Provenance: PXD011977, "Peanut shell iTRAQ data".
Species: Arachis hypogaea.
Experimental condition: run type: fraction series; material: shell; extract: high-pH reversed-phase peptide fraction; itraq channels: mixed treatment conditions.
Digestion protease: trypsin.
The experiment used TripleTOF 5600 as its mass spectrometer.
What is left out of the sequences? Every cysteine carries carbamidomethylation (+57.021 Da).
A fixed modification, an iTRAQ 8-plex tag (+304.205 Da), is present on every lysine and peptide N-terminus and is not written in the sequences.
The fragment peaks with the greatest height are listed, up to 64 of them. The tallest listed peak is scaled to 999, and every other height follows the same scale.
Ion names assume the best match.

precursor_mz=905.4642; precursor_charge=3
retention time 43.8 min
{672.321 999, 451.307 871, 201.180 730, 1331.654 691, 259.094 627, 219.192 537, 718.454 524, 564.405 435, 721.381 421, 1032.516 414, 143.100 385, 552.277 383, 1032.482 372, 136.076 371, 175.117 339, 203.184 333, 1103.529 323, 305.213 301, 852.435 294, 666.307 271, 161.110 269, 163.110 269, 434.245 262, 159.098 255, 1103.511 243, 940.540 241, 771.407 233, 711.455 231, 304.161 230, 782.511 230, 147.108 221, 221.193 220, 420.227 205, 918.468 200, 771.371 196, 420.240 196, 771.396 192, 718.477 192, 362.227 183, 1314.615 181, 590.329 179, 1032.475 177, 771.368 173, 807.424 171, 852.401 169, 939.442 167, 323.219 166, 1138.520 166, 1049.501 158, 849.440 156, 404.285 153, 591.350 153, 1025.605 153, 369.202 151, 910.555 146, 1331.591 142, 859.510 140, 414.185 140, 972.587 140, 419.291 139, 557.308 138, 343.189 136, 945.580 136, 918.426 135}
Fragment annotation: 564.405 y2, 782.511 y4, 1025.605 y6, 420.240 b1, 557.308 b2, 672.321 b3, 771.396 b4, 918.468 b5, 1032.516 b6, 1103.529 b7, 552.277 b7++, 1331.654 b9, 1314.615 b9-NH3, 305.213 cleaved tag
Proposed sequence: DHDVFNALDVMQNEAFLK
Probability: 99%
Alternative assignments: none
Explained intensity: 27%
Bond coverage: 11 of 17
Neutral mass: 2713.371 Da